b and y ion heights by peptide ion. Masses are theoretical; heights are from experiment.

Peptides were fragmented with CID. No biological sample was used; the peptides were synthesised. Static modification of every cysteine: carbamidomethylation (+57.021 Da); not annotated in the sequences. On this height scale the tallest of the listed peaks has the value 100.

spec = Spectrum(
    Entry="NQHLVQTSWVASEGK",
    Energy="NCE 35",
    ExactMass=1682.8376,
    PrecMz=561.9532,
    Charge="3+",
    mz_array=[204.134, 243.109, 295.661, 296.664, 333.177, 360.693, 380.168, 388.701, 411.217, 420.209, 432.217, 454.733, 482.740, 491.246, 493.252, 546.770, 547.773, 590.314, 592.320, 596.304, 597.307, 632.825, 676.341, 720.379, 721.375, 740.863, 769.373, 776.394, 785.405, 821.426, 863.426, 908.458, 964.473, 1094.538],
    intensity_array=[5, 1, 6, 2, 11, 10, 8, 30, 7, 35, 18, 59, 11, 100, 7, 16, 57, 86, 14, 5, 51, 43, 14, 12, 6, 14, 13, 71, 1, 5, 14, 17, 10, 2],
    ann=["y_2", "b_2", "y_6 2+", "b_5 2+", "y_3", "b_6 2+", "b_3", "y_7 2+", "b_7 2+", "y_4", "y_8 2+", "b_8 2+", "y_9 2+", "y_5", "b_4", "y_10 2+", "b_9 2+", "y_6", "b_5", "y_11 2+", "b_10 2+", "b_11 2+", "b_12 2+", "b_6", "y_13 2+", "b_13 2+", "b_14 2+", "y_7", "y_14 2+", "b_7", "y_8", "b_8", "y_9", "b_9"]
)

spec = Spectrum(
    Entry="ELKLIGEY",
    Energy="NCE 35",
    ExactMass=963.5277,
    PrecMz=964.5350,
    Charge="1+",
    mz_array=[368.145, 371.229, 481.229, 484.313, 594.313, 597.397, 654.419, 722.408, 783.461, 835.492],
    intensity_array=[2, 10, 2, 42, 11, 71, 21, 31, 100, 15],
    ann=["y_3", "b_3", "y_4", "b_4", "y_5", "b_5", "b_6", "y_6", "b_7", "y_7"]
)

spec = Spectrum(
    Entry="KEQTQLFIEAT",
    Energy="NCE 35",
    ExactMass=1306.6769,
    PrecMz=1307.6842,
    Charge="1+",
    mz_array=[487.251, 580.298, 615.310, 693.382, 728.394, 875.462, 988.546, 1117.589, 1188.626],
    intensity_array=[4, 8, 15, 12, 50, 54, 100, 58, 54],
    ann=["b_4", "y_5", "b_5", "y_6", "b_6", "b_7", "b_8", "b_9", "b_10"]
)

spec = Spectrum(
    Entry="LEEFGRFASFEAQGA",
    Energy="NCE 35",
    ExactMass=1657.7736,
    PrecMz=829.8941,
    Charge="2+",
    mz_array=[243.134, 275.135, 346.172, 372.177, 475.215, 475.740, 519.245, 592.790, 622.283, 644.309, 657.312, 692.830, 708.831, 709.315, 732.367, 756.859, 773.352, 780.352, 785.370, 879.436, 927.421, 950.473, 1037.505, 1083.522, 1140.543, 1184.573, 1287.612, 1313.616, 1384.653, 1416.654],
    intensity_array=[2, 5, 9, 3, 13, 6, 3, 2, 14, 3, 18, 25, 7, 32, 13, 100, 2, 7, 56, 13, 7, 76, 32, 3, 10, 65, 6, 45, 32, 3],
    ann=["b_2", "y_3", "y_4", "b_3", "y_5", "b_8 2+", "b_4", "b_10 2+", "y_6", "y_12 2+", "b_11 2+", "b_12 2+", "y_13 2+", "y_7", "b_6", "b_13 2+", "y_14 2+", "y_8", "b_14 2+", "b_7", "y_9", "b_8", "b_9", "y_10", "y_11", "b_10", "y_12", "b_11", "b_12", "y_13"]
)

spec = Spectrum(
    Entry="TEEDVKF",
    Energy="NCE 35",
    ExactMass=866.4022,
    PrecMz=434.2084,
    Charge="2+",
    mz_array=[166.086, 231.098, 294.181, 351.669, 360.140, 383.685, 393.250, 475.167, 508.277, 574.235, 637.319, 702.330, 766.362],
    intensity_array=[14, 49, 11, 2, 8, 3, 27, 19, 12, 18, 100, 11, 4],
    ann=["y_1", "b_2", "y_2", "b_6 2+", "b_3", "y_6 2+", "y_3", "b_4", "y_4", "b_5", "y_5", "b_6", "y_6"]
)

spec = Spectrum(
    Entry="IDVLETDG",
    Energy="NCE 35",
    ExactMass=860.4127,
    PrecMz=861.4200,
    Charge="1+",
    mz_array=[328.187, 421.157, 441.271, 534.241, 570.313, 633.309, 671.361, 748.336, 786.388],
    intensity_array=[8, 5, 9, 7, 41, 8, 26, 1, 100],
    ann=["b_3", "y_4", "b_4", "y_5", "b_5", "y_6", "b_6", "y_7", "b_7"]
)

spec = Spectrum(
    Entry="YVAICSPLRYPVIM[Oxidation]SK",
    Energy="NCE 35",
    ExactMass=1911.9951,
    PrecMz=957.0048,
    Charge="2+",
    mz_array=[334.176, 381.180, 494.264, 690.385, 710.376, 733.878, 790.420, 791.376, 825.939, 840.436, 853.449, 875.473, 883.952, 904.460, 1009.550, 1060.561, 1219.687, 1223.624, 1306.719, 1419.745, 1466.749, 1532.829, 1679.865],
    intensity_array=[11, 22, 33, 33, 22, 22, 33, 33, 44, 22, 33, 22, 22, 33, 22, 44, 44, 67, 44, 78, 44, 100, 22],
    ann=["b_3", "y_3", "y_4", "y_6", "b_12 2+", "y_12 2+", "y_13 2+", "b_7", "y_14 2+", "b_14 2+", "y_7", "y_15 2+", "b_15 2+", "b_8", "y_8", "b_9", "y_10", "b_10", "y_11", "b_12", "y_12", "b_13", "b_14"]
)

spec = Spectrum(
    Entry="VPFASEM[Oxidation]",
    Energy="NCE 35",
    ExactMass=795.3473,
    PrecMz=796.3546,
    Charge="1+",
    mz_array=[295.096, 344.197, 382.128, 415.234, 453.165, 502.266, 600.233, 631.309, 697.286],
    intensity_array=[3, 7, 9, 31, 18, 26, 12, 100, 42],
    ann=["y_2", "b_3", "y_3", "b_4", "y_4", "b_5", "y_5", "b_6", "y_6"]
)

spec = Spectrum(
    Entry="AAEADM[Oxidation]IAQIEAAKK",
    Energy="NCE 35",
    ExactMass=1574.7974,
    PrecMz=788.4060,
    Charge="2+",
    mz_array=[275.208, 343.161, 346.245, 417.282, 458.188, 546.325, 559.816, 605.224, 617.329, 652.848, 659.409, 717.369, 718.308, 752.887, 858.504, 917.403, 971.588, 1030.487, 1118.624, 1159.530, 1230.567, 1233.651, 1301.604, 1304.688],
    intensity_array=[7, 4, 7, 18, 7, 29, 14, 7, 11, 43, 25, 32, 21, 11, 100, 11, 36, 18, 29, 11, 7, 18, 11, 7],
    ann=["y_2", "b_4", "y_3", "y_4", "b_5", "y_5", "y_10 2+", "b_6", "y_11 2+", "y_12 2+", "y_6", "y_13 2+", "b_7", "y_14 2+", "y_8", "b_9", "y_9", "b_10", "y_10", "b_11", "b_12", "y_11", "b_13", "y_12"]
)

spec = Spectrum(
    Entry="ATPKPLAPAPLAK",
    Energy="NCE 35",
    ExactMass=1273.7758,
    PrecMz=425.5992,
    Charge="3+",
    mz_array=[173.092, 214.647, 298.692, 331.234, 334.211, 340.211, 388.737, 499.324, 551.853, 596.377, 608.377, 679.414],
    intensity_array=[19, 1, 94, 19, 3, 26, 2, 2, 100, 36, 3, 32],
    ann=["b_2", "y_4 2+", "y_6 2+", "y_3", "y_7 2+", "b_7 2+", "b_8 2+", "y_5", "y_11 2+", "y_6", "b_6", "b_7"]
)